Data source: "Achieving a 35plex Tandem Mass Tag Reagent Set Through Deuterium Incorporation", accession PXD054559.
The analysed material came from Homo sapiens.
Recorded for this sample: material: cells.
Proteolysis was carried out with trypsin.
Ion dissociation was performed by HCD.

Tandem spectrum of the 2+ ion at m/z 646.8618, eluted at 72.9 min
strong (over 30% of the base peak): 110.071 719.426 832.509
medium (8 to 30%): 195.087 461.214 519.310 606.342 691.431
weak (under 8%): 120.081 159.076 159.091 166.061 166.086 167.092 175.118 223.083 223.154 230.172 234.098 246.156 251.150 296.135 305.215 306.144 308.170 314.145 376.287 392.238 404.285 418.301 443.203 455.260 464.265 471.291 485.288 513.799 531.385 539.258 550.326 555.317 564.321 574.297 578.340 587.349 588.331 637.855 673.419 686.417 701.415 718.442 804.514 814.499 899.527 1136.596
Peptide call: (tmtpro)-VDSLLHGTF, 0.99
Mods: a TMTpro tag on the N-terminus
Formula: C53[13C]7H94N12[15N]2O17
Calculated mass: 1291.7097 Da
Bonds covered: 8 of 8
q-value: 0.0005
From protein: tRNA (adenine(58)-N(1))-methyltransferase non-catalytic subunit TRM6 (TRMT6, Q9UJA5)
Residues: 262-270
Species: Homo sapiens
Measured neutral mass: 1291.709 Da
Specificity: one end was not made by the enzyme
Residues whose order the peaks leave open: none
Fragment assignments:
110.071: imm H
719.426: b4
832.509: b5
606.342: b3
195.087: HG internal
691.431: a4
519.310: b2
461.214: y4
404.285: b1
701.415: b4-H2O
804.514: a5
513.799: b7 2+
443.203: y4-H2O
588.331: b3-H2O
251.150: LH internal
485.288: b6 2+
296.135: HGT internal
166.086: y1
167.092: HG-CO internal
306.144: y3-H2O
120.081: imm F
223.154: LH-CO internal
376.287: a1
159.076: GT internal
305.215: cleaved tag
564.321: b8 2+
574.297: y5
555.317: b8-H2O 2+
637.855: precursor-H2O 2+
814.499: b5-H2O
308.170: LHG internal